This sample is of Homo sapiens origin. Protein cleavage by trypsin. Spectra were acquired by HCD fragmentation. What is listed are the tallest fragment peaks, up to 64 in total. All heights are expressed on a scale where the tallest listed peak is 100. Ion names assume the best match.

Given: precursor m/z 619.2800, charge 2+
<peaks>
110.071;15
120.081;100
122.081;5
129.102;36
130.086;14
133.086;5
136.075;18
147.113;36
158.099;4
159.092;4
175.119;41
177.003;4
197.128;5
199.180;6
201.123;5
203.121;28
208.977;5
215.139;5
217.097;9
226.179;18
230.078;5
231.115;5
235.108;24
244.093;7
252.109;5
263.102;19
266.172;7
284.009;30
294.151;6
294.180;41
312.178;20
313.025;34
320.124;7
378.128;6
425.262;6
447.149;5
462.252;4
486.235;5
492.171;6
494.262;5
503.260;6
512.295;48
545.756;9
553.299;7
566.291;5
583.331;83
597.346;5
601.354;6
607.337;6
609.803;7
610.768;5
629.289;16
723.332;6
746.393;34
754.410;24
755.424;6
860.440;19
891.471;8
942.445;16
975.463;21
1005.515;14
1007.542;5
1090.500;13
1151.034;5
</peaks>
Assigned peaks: 175.119 = y1 +R, 312.178 = y2 +H, 425.262 = y3 +L, 512.295 = y4 +S, 583.331 = y5 +A, 746.393 = y6 +Y, 860.440 = y7 +N, 975.463 = y8 +D, 1090.500 = y9 +D, 545.756 = y9^2+, 263.102 = b2 +FD, 378.128 = b3 +D, 492.171 = b4 +N, 235.108 = a2, 610.768 = precursor-17^2+, 201.123 = internal SL, 230.078 = internal DN, 110.071 = Imm-H, 120.081 = Imm-F, 136.075 = Imm-Y
Assignment: FDDNYASLHR (90%)
Mods: none
Chemical formula: C54H76N16O18
Calculated monoisotopic mass: 1236.5523 Da
Organism: Homo sapiens
Order not fixed by the main ion series: none